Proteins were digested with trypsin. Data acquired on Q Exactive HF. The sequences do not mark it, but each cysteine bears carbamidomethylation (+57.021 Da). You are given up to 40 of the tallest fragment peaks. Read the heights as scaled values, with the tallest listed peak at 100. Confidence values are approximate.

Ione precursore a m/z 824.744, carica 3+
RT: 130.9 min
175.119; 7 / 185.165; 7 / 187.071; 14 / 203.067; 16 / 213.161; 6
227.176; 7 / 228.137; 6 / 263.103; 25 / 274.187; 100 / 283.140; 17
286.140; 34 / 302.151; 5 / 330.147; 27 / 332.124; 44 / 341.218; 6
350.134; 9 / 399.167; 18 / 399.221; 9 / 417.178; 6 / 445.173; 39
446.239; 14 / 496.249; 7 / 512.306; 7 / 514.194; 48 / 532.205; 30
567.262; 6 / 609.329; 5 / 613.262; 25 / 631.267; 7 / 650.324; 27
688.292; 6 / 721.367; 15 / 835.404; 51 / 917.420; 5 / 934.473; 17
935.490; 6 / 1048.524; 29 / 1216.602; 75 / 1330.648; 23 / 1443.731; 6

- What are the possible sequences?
  [Gln->pyro-Glu]-QAFDSVGEVLLNPANVNAGFGDVR - 99%

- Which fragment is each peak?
  y1 (175.119) | internal VL-28 (185.165) | internal GE (187.071) | internal DS (203.067) | internal VL (213.161) | internal LL (227.176) | internal FD (263.103) | y2 (274.187) | internal NPA (283.140) | internal VGE (286.140) | a3 (302.151) | b3 (330.147) | internal FDS-18 (332.124) | internal LLN (341.218) | internal FDS (350.134) | internal GEVL (399.221) | a4 (417.178) | b4 (445.173) | y4 (446.239) | internal PANVN (496.249) | b5-18 (514.194) | b5 (532.205) | b6-18 (613.262) | b6 (631.267) | y6 (650.324) | b7 (688.292) | y7 (721.367) | y8 (835.404) | y9 (934.473) | y10 (1048.524) | y12 (1216.602) | y13 (1330.648) | y14 (1443.731)

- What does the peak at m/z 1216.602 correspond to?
  Identity of m/z 1216.602: y12 - the last 12 residues (PANVNAGFGDVR), charge 1+.

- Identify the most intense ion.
  It is y2 at m/z 274.187: the last 2 residues (VR), charge 1+.